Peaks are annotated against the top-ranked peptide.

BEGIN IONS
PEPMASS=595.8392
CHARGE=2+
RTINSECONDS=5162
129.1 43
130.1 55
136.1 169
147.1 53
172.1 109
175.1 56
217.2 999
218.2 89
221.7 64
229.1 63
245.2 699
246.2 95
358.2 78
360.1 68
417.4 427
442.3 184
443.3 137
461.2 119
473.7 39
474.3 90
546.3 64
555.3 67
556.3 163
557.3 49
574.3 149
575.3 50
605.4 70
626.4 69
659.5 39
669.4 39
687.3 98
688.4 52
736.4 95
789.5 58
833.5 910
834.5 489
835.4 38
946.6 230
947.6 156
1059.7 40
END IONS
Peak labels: y1-H2O 129.1 | y1-NH3 130.1 | y1 147.1 | a2 217.2 | b2 245.2 | b3 358.2 | y7++ 417.4 | y4 474.3 | y5 605.4 | y6 736.4 | y7 833.5 | y7 iso1 834.5 | y8 946.6 | y8 iso1 947.6 | y9 1059.7
ID: MIIPMMTIIK
Conf.: 99%
Other candidates: nothing close
Modified residues: none; Chemical formula: C54H99N11O12S3; Theoretical neutral mass: 1189.6637 Da; Precursor error: +0.1 ppm; Bond coverage: 7 of 9; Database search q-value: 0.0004; Source protein: Centrosome-associated protein ALMS1 (Alms1, Q8K4E0); Organism: Mus musculus; Neutral mass: 1189.664 Da; Order not shown by the fragments: T7-I9

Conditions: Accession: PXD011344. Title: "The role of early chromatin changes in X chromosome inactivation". Sample source (organism): Mus musculus. Experimental condition: strain: TX1072 female embryonic stem cell line or derived clone; material: embryonic stem cell nuclear extract; extract: anti-FLAG immunoprecipitation, on-bead digest. The protease used was trypsin. MS2 spectra: HCD, acquired on Orbitrap Fusion. Fragments were measured at unit resolution, so match them within 0.5 m/z.